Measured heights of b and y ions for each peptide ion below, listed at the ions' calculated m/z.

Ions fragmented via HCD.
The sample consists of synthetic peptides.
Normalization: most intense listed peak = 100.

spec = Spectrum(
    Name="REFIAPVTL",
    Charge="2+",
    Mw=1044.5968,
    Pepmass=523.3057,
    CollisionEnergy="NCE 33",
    peaks=[(132.102, 14.2, "y1"), (233.150, 51.3, "y2"), (273.655, 0.7, "b4++"), (286.151, 0.8, "b2"), (309.174, 5.6, "b5++"), (332.218, 0.4, "y3"), (357.700, 4.8, "b6++"), (429.271, 5.4, "y4"), (433.219, 3.1, "b3"), (457.758, 4.0, "b8++"), (500.308, 1.0, "y5"), (546.303, 13.5, "b4"), (617.341, 100.0, "b5"), (714.393, 3.7, "b6"), (813.462, 60.3, "b7"), (914.509, 11.6, "b8")]
)

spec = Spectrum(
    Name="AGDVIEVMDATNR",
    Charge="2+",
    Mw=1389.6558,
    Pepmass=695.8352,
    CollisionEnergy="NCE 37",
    peaks=[(129.066, 9.0, "b2"), (175.119, 14.9, "y1"), (244.093, 100.0, "b3"), (289.162, 5.0, "y2"), (343.161, 25.7, "b4"), (390.210, 5.7, "y3"), (456.245, 3.4, "b5"), (461.247, 61.8, "y4"), (576.274, 20.9, "y5"), (585.288, 2.4, "b6"), (707.314, 38.6, "y6"), (806.383, 44.1, "y7"), (935.425, 73.1, "y8"), (1048.509, 53.4, "y9"), (1147.578, 2.7, "y10")]
)

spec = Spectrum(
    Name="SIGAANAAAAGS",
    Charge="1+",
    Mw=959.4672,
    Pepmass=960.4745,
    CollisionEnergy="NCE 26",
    peaks=[(163.071, 1.1, "y2"), (201.123, 2.4, "b2"), (234.108, 2.8, "y3"), (258.145, 5.4, "b3"), (305.146, 7.7, "y4"), (329.182, 12.3, "b4"), (376.183, 9.1, "y5"), (400.219, 23.1, "b5"), (447.220, 13.4, "y6"), (514.262, 27.6, "b6"), (561.263, 30.6, "y7"), (585.299, 100.0, "b7"), (632.300, 14.3, "y8"), (656.336, 87.6, "b8"), (703.337, 3.2, "y9"), (727.373, 94.8, "b9"), (760.358, 27.1, "y10"), (798.410, 78.6, "b10"), (855.432, 25.1, "b11"), (873.442, 1.4, "y11")]
)

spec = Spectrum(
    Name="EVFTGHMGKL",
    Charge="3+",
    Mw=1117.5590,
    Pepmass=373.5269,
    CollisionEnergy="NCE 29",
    peaks=[(132.102, 39.5, "y1"), (229.118, 5.0, "b2"), (260.197, 10.2, "y2"), (293.163, 31.2, "y5++"), (317.218, 16.8, "y3"), (321.673, 40.8, "y6++"), (372.197, 100.0, "y7++"), (445.731, 42.0, "y8++"), (448.259, 32.2, "y4"), (585.318, 11.8, "y5"), (642.339, 42.9, "y6"), (743.387, 35.5, "y7"), (890.455, 1.1, "y8")]
)

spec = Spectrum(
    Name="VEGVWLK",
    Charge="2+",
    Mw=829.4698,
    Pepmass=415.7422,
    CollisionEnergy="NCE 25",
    peaks=[(147.113, 4.4, "y1"), (229.118, 30.9, "b2"), (260.197, 7.2, "y2"), (286.140, 3.3, "b3"), (385.208, 0.9, "b4"), (446.276, 9.8, "y3"), (545.345, 2.3, "y4"), (571.287, 0.6, "b5"), (602.366, 100.0, "y5"), (684.372, 0.2, "b6"), (731.409, 62.1, "y6")]
)

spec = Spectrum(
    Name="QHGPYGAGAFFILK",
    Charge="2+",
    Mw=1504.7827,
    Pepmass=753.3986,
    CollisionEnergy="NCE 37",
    peaks=[(147.113, 100.0, "y1"), (260.197, 80.0, "y2"), (266.125, 49.0, "b2"), (323.146, 29.5, "b3"), (373.281, 18.5, "y3"), (420.193, 13.7, "b9++"), (420.199, 13.7, "b4"), (520.349, 17.7, "y4"), (667.418, 14.5, "y5"), (711.321, 8.4, "b7"), (768.342, 8.0, "b8"), (795.476, 12.0, "y7"), (839.379, 24.0, "b9"), (923.535, 22.1, "y9"), (986.448, 17.0, "b10"), (1086.598, 9.6, "y10"), (1133.516, 14.8, "b11"), (1183.651, 13.0, "y11"), (1240.672, 24.5, "y12")]
)

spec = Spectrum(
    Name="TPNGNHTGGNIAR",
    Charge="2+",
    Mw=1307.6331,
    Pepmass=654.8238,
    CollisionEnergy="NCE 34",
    peaks=[(175.119, 43.0, "y1"), (199.108, 14.9, "b2"), (246.156, 9.7, "y2"), (370.172, 10.4, "b4"), (413.220, 17.1, "y8++"), (484.215, 7.9, "b5"), (498.752, 29.7, "y10++"), (530.305, 7.9, "y5"), (555.774, 39.0, "y11++"), (587.326, 74.6, "y6"), (604.300, 95.9, "y12++"), (621.274, 11.5, "b6"), (688.374, 100.0, "y7"), (825.433, 61.6, "y8"), (939.476, 18.0, "y9"), (996.497, 48.3, "y10"), (1110.540, 35.3, "y11")]
)

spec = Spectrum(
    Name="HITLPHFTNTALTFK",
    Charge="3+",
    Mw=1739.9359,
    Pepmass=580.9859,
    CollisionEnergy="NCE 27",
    peaks=[(147.113, 20.9, "y1"), (251.150, 53.9, "b2"), (294.181, 19.5, "y2"), (350.200, 100.0, "b6++"), (352.198, 3.5, "b3"), (395.229, 13.0, "y3"), (423.735, 33.3, "b7++"), (465.282, 17.5, "b4"), (474.259, 15.9, "b8++"), (521.782, 3.3, "y9++"), (531.280, 2.4, "b9++"), (562.335, 25.0, "b5"), (579.350, 3.5, "y5"), (581.804, 13.4, "b10++"), (590.311, 8.9, "y10++"), (617.322, 20.8, "b11++"), (638.838, 83.8, "y11++"), (673.864, 17.1, "b12++"), (680.398, 9.3, "y6"), (695.380, 6.8, "y12++"), (699.394, 15.0, "b6"), (724.388, 15.2, "b13++"), (745.904, 70.6, "y13++"), (794.441, 26.8, "y7"), (802.446, 36.2, "y14++"), (895.488, 64.7, "y8"), (1042.557, 52.1, "y9"), (1179.616, 6.4, "y10"), (1276.668, 2.5, "y11")]
)